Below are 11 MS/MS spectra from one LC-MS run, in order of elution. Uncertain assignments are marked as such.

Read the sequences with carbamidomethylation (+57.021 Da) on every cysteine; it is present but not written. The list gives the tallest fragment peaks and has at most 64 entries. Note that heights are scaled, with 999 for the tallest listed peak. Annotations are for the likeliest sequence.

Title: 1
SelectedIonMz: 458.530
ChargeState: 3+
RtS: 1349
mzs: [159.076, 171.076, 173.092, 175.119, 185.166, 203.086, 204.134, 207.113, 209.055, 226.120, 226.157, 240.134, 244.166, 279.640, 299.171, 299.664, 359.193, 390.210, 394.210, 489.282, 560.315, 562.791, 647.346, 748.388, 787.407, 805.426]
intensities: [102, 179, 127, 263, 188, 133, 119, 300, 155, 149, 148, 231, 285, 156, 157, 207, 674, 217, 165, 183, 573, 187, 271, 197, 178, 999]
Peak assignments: no assignments
Proposed sequence: no confident match

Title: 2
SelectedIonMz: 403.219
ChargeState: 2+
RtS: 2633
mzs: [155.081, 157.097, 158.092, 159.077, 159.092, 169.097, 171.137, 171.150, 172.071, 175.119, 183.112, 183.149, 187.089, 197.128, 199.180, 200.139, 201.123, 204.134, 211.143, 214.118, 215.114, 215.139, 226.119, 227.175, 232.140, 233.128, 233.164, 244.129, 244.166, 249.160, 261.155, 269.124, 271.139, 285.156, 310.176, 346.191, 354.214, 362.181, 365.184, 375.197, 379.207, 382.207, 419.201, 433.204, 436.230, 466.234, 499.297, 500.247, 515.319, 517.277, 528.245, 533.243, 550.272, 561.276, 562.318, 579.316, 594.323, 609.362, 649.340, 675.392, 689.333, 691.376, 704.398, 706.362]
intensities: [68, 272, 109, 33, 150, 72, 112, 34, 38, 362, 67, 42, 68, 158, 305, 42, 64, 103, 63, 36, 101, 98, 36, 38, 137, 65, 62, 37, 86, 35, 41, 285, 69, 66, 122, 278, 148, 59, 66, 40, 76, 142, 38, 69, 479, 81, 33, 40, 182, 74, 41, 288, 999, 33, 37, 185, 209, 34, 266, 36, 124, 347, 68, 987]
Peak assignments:
* 157.097 = b2
* 158.092 = y1-NH3
* 172.071 = internal NG
* 175.119 = y1
* 214.118 = internal VN
* 215.114 = y2-NH3
* 232.140 = y2
* 271.139 = internal GVN
* 362.181 = y3-NH3
* 379.207 = y3
* 419.201 = y4-NH3
* 436.230 = y4
* 533.243 = y5-NH3
* 550.272 = y5
* 649.340 = y6
* 689.333 = y7-NH3
* 706.362 = y7
Proposed sequence: VGVNGFGR
Assignment confidence: secure
Monoisotopic mass: 804.4242 Da | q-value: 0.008

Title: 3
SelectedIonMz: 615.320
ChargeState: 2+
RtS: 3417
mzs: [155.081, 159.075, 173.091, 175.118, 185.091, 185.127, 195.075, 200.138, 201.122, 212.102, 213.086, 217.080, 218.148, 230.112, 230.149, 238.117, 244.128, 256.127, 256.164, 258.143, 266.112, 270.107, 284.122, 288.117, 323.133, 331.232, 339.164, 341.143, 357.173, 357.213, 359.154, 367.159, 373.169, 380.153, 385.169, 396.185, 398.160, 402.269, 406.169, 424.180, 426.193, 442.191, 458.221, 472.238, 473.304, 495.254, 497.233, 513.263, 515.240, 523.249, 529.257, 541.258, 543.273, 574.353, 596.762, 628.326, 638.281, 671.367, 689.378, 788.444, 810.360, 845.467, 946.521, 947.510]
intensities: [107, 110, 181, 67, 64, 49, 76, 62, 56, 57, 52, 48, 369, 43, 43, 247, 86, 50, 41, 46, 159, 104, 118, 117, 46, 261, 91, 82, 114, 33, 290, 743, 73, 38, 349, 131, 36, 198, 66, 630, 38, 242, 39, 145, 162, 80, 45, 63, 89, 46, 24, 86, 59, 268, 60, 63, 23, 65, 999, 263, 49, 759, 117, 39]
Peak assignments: no assignments
Proposed sequence: unassigned

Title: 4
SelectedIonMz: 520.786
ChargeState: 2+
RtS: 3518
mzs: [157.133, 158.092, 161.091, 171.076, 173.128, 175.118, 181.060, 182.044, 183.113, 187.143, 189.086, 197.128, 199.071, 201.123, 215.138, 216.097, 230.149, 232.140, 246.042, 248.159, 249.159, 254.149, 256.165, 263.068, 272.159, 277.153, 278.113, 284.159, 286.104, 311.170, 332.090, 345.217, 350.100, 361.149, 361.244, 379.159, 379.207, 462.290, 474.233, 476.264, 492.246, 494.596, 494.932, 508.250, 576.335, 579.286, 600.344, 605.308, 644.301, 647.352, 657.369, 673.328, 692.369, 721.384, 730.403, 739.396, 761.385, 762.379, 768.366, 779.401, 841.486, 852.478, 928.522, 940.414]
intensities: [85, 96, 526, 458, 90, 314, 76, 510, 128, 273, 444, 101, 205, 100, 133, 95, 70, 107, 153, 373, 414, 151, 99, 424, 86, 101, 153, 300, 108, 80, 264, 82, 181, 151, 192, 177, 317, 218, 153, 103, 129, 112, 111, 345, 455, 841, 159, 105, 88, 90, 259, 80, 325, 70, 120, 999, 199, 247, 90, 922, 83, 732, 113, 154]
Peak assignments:
* 161.091 = a2
* 171.076 = b2-H2O
* 189.086 = b2
* 230.149 = y2-H2O
* 248.159 = y2
* 284.159 = b3-H2O
* 361.149 = internal YNT-H2O
* 361.244 = y3
* 379.159 = internal YNT
* 462.290 = y4
* 492.246 = internal TLYN
* 576.335 = y5
* 721.384 = y6-H2O
* 739.396 = y6
* 852.478 = y7
Proposed sequence: STLYNTLTK
Assignment confidence: secure
Monoisotopic mass: 1039.5550 Da | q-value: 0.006

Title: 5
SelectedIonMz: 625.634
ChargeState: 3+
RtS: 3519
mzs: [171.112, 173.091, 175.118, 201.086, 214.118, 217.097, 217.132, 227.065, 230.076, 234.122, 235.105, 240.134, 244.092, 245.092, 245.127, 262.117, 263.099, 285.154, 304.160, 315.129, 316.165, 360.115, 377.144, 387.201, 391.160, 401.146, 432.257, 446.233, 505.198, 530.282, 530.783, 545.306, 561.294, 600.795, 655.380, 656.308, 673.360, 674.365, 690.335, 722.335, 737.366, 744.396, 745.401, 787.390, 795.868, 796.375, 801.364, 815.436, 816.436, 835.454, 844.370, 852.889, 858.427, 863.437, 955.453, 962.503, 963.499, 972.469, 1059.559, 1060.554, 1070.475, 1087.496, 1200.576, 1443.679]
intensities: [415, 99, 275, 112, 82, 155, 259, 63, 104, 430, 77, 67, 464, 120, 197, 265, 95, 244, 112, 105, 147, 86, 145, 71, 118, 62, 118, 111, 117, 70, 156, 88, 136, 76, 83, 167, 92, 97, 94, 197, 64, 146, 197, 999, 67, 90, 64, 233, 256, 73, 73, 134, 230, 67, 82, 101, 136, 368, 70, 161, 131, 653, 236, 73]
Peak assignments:
* 175.118 = y1
* 304.160 = y2
* 1070.475 = b9-NH3
* 1087.496 = b9
* 1200.576 = b10
* 1443.679 = b12
Proposed sequence: TENDLLNWTIQDQER
Assignment confidence: outside chance

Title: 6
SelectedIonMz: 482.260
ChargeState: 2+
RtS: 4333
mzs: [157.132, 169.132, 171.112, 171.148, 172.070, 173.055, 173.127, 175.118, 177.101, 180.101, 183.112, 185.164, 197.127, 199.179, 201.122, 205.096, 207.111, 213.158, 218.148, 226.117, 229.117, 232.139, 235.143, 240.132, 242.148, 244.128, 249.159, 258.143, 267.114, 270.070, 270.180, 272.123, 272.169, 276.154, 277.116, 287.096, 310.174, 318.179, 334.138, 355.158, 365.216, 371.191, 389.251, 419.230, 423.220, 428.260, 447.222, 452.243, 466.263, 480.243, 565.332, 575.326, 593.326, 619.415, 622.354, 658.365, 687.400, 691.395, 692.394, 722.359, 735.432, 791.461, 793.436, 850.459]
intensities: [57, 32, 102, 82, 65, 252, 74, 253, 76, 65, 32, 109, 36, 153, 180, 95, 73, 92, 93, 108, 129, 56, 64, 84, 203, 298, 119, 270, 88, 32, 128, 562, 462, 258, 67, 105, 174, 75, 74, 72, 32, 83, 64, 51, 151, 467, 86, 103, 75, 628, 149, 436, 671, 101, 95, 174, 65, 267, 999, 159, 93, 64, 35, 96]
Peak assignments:
* 171.112 = internal LG
* 173.055 = b2
* 177.101 = internal GF-CO
* 185.164 = internal VL-CO
* 205.096 = internal GF
* 213.158 = internal VL
* 244.128 = a3
* 258.143 = y2-H2O
* 270.180 = internal VLG
* 272.123 = b3
* 276.154 = y2
* 277.116 = internal FE
* 318.179 = internal LGF
* 334.138 = internal GFE
* 371.191 = b4
* 423.220 = y3
* 447.222 = internal LGFE
* 466.263 = b5-H2O
* 480.243 = y4
* 593.326 = y5
* 692.394 = y6
* 791.461 = y7
Proposed sequence: DGVVLGFEK
Assignment confidence: probable
Monoisotopic mass: 962.5073 Da | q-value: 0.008

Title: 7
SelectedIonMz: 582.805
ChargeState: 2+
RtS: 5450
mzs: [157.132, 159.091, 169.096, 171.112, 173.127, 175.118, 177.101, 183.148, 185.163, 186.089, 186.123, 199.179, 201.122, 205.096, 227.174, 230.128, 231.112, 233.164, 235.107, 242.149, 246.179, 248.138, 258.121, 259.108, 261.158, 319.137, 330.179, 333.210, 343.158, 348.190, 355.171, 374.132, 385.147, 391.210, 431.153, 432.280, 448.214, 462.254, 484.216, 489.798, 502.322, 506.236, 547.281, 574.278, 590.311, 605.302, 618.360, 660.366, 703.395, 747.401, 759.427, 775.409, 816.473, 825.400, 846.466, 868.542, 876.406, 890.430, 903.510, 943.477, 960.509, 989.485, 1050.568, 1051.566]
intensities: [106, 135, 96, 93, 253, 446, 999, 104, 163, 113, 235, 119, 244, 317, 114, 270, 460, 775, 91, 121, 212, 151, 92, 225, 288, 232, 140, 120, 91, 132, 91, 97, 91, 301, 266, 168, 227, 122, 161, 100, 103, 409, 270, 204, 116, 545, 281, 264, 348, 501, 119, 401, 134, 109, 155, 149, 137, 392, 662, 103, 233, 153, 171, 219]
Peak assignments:
* 159.091 = W immonium
* 177.101 = a2
* 205.096 = b2
* 246.179 = y2
* 319.137 = b3
* 343.158 = internal NVE
* 432.280 = y4
* 618.360 = y5
* 747.401 = y6
* 846.466 = y7
* 943.477 = y8-NH3
* 960.509 = y8
Proposed sequence: GFNVEWSVVK
Assignment confidence: secure
Monoisotopic mass: 1163.5975 Da | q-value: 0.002

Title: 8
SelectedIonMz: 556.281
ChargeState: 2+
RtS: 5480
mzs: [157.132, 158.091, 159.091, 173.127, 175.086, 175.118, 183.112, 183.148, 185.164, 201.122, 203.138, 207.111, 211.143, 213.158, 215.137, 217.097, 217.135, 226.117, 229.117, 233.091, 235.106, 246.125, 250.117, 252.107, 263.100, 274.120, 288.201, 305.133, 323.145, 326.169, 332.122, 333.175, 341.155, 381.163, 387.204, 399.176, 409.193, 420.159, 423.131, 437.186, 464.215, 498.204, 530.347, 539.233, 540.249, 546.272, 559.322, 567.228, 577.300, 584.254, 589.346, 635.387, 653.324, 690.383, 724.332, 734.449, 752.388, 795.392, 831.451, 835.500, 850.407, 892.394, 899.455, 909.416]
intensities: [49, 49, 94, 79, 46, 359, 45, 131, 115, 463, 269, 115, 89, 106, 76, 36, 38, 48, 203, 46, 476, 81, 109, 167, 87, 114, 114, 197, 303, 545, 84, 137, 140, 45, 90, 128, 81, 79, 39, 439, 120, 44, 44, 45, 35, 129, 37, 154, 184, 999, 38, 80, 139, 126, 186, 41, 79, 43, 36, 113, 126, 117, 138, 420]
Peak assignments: no assignments
Proposed sequence: no reliable match

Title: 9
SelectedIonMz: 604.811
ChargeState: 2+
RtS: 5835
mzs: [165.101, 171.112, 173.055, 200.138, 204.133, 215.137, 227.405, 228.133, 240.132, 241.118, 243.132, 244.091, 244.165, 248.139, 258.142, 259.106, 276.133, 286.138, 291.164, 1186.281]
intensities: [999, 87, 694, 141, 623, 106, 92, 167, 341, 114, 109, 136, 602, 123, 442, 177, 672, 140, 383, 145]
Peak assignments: no assignments
Proposed sequence: unassigned

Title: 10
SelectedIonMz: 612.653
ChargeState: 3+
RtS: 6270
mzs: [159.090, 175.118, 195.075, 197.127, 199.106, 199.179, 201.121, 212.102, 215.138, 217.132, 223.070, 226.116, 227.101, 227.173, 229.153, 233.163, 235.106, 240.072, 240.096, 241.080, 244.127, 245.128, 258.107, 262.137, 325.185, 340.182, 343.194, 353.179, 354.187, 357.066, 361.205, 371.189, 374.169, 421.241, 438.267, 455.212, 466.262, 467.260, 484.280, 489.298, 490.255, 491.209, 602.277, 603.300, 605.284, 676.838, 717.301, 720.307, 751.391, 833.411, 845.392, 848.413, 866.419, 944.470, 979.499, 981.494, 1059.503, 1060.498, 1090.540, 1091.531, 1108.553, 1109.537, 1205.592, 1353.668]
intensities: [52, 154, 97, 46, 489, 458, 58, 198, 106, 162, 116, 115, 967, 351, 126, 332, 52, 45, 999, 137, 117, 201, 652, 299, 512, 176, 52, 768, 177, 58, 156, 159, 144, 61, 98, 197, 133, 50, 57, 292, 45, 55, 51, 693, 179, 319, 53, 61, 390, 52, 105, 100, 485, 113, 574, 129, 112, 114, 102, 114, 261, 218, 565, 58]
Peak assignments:
* 199.106 = internal PE-CO
* 199.179 = internal II-CO
* 217.132 = internal FP-CO
* 227.101 = internal PE
* 227.173 = internal II
* 240.096 = b2-H2O
* 241.080 = b2-NH3
* 244.127 = y2-H2O
* 245.128 = internal FP
* 258.107 = b2
* 262.137 = y2
* 340.182 = internal PEI
* 343.194 = a3
* 353.179 = b3-H2O
* 361.205 = y3
* 371.189 = b3
* 374.169 = internal FPE
* 455.212 = internal PEID
* 466.262 = b4-H2O
* 489.298 = y4
* 490.255 = y8²⁺
* 491.209 = internal IDFD
* 602.277 = internal PEIDF
* 603.300 = y10²⁺
* 676.838 = y11²⁺
* 717.301 = internal PEIDFD
* 751.391 = y6
* 848.413 = y7-H2O
* 866.419 = y7
* 979.499 = y8
* 1090.540 = y9-H2O
* 1108.553 = y9
* 1205.592 = y10
Proposed sequence: EQIIFPEIDFDKVDK
Assignment confidence: secure
Monoisotopic mass: 1834.9353 Da | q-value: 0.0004

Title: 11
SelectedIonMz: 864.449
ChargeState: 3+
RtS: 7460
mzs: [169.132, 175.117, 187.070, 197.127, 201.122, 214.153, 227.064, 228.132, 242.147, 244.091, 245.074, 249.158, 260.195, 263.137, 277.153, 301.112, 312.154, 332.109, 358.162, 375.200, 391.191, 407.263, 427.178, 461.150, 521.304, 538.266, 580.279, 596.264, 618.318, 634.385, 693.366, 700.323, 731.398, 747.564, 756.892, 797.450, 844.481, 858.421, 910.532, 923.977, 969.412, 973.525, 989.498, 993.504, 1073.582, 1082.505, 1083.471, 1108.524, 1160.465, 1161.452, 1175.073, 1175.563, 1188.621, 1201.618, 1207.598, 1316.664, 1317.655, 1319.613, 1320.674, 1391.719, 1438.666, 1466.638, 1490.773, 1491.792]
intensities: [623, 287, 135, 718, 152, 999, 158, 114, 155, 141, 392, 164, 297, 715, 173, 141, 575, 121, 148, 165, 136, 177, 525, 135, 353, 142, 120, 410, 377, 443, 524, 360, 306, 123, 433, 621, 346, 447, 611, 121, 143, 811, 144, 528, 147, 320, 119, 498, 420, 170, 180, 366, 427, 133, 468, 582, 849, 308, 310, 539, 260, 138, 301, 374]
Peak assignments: no assignments
Proposed sequence: unassigned

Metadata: The digestion used trypsin. Instrument of acquisition: Q Exactive.